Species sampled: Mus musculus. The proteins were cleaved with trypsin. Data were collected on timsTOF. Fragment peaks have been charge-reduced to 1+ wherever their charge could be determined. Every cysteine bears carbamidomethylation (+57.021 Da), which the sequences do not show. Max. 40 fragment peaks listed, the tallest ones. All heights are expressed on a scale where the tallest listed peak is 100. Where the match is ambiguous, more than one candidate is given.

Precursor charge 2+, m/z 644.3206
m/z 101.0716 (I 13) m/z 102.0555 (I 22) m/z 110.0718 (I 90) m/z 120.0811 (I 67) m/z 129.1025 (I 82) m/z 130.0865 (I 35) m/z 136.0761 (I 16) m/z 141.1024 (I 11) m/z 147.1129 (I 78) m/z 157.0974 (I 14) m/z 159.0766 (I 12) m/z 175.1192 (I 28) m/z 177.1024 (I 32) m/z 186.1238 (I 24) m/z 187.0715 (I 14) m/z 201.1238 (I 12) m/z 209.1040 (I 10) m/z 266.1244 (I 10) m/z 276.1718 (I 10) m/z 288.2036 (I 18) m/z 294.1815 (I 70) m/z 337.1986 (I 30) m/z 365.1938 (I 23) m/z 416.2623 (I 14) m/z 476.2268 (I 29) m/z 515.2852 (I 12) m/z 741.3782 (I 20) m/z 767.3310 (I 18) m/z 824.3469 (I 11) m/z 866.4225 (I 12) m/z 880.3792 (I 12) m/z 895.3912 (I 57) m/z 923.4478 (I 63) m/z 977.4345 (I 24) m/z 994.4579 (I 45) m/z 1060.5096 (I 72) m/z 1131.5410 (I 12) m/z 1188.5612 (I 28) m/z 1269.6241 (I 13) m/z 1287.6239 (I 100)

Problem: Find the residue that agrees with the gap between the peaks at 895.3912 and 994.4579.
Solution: With a residue mass of 99.0684, valine (V) matches the gap of 99.0667.

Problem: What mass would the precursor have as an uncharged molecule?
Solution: 1286.627 Da, calculated as (m/z − 1.00728) × 2.

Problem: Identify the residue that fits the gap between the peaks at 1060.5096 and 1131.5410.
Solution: Spacing 71.0314 -> alanine (A), residue mass 71.0371.

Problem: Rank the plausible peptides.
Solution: VGAHGSEEGAVFK (confident)

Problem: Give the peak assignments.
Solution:
110.0718 → immonium H
129.1025 → a2
147.1129 → y1
1060.5096 → y10
294.1815 → y2
120.0811 → immonium F
923.4478 → y9
895.3912 → b10
994.4579 → b11
130.0865 → y1-17
337.1986 → a4
1188.5612 → y12
365.1938 → b4
102.0555 → immonium E
767.3310 → b8
157.0974 → b2
187.0715 → int EG
1131.5410 → y11
866.4225 → y8
159.0766 → int EG-28
824.3469 → b9
276.1718 → y2-18
209.1040 → int AH
266.1244 → int GAH

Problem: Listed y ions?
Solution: y1, y2, y8, y9, y10, y11 and y12.

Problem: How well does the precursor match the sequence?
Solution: Expected m/z 644.3200; deviation +0.9 ppm.

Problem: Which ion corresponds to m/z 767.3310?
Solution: Ion b8 is the peak at m/z 767.3310: the first 8 residues (VGAHGSEE), charge 1+.